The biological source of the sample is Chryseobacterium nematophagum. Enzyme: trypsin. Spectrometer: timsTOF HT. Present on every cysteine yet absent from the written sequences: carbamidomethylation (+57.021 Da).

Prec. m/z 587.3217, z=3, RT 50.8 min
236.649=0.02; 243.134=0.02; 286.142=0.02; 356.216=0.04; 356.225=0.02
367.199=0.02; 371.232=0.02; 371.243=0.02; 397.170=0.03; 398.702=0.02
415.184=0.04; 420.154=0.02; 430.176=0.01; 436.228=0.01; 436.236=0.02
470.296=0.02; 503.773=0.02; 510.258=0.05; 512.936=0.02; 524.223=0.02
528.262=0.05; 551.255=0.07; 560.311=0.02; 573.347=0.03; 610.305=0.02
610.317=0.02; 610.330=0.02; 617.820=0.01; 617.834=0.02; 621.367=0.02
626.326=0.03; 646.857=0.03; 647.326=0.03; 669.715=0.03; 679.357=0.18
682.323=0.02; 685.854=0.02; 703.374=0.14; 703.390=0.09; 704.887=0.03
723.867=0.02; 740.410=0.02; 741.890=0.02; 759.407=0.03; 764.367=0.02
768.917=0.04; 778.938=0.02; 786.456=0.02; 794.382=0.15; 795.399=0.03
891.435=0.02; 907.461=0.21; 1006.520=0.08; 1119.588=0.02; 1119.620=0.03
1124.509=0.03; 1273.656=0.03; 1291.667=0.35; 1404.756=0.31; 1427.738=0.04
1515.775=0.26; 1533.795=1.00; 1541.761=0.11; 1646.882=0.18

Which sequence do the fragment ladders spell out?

Precursor m/z 587.3217 at 3+ works out to 1758.943 Da neutral mass.

y series, reading in from the C-terminus, initial value water plus a proton (19.018):
y? 436.228: +417.210 = an unread stretch
y? 551.255: +115.027 = D
y? 679.357: +128.102 = K
y? 794.382: +115.025 = D
y? 907.461: +113.079 = L/I
y? 1006.520: +99.059 = V
y? 1119.620: +113.100 = L/I
y? 1291.667: +172.047 = possibly D + G
y? 1404.756: +113.089 = L/I
y? 1533.795: +129.039 = E
y? 1646.882: +113.087 = L/I
From: last y ion; to: whole peptide (MH+); difference: 113.07 = L/I

These steps get as far as LLEL[172.047]LVLDKD[417.210], leaving the gaps open. L is written for L/I.

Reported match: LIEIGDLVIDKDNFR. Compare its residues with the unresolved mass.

- GD: calculated 172.048, observed 172.047
- NFR: calculated 417.212, observed 417.210
Total: 1758.952 Da calculated, 1758.943 Da from the precursor.

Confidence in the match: strong, 90%
Labelled peaks: 243.134 -> internal IE | 286.142 -> internal IGD | 356.216 -> b3 | 415.184 -> internal EIGD | 436.228 -> y3 | 503.773 -> y8 2+ | 551.255 -> y4 | 560.311 -> y9 2+ | 617.820 -> y10 2+ | 679.357 -> y5 | 794.382 -> y6 | 907.461 -> y7 | 1006.520 -> y8 | 1119.620 -> y9 | 1273.656 -> y11-H2O | 1291.667 -> y11 | 1404.756 -> y12 | 1515.775 -> y13-H2O | 1533.795 -> y13 | 1646.882 -> y14